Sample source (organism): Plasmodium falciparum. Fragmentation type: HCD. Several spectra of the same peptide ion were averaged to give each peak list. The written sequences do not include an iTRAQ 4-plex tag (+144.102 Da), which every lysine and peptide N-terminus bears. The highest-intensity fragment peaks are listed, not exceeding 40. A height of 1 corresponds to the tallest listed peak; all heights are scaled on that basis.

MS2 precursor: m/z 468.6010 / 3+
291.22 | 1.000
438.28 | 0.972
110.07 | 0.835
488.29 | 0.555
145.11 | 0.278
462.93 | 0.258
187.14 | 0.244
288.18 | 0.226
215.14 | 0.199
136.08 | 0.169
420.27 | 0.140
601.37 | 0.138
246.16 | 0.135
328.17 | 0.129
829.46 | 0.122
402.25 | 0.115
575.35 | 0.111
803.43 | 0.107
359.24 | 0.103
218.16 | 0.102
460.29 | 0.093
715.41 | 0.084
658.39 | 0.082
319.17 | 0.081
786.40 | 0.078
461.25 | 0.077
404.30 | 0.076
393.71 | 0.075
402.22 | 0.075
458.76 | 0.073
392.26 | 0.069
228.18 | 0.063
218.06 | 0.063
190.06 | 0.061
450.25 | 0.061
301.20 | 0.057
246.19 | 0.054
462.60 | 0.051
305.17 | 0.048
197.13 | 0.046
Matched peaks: 291.22 is y1 +K, 438.28 is y2 +F, 575.35 is y3 +H, 288.18 is y3^2, 803.43 is y6 +GGN, 402.22 is y6^2, 458.76 is y7^2 +I, 246.16 is b1 +T, 359.24 is b2 +L, 488.29 is b3 +E, 601.37 is b4 +I, 658.39 is b5 +G, 715.41 is b6 +G, 829.46 is b7 +N, 420.27 is y2-H2O, 786.40 is y6-NH3, 393.71 is y6-NH3^2, 450.25 is y7-NH3^2, 218.16 is a1, 460.29 is a3, 462.60 is precursor-H2O^3, 462.93 is precursor-NH3^3, 110.07 is immonium H, 145.11 is tag ion
Candidate sequences:
  TLEIGGNHFK - very strong
Modified residues: only the fixed ones; Elemental formula: C58[13C]6H102N16[15N]2O17; Monoisotopic mass: 1402.7812 Da; Cleavages seen: 9 of 9; Source protein: Acidic leucine-rich nuclear phosphoprotein 32-related protein (PF14_0257, Q8ILI6); Position in protein: 109-118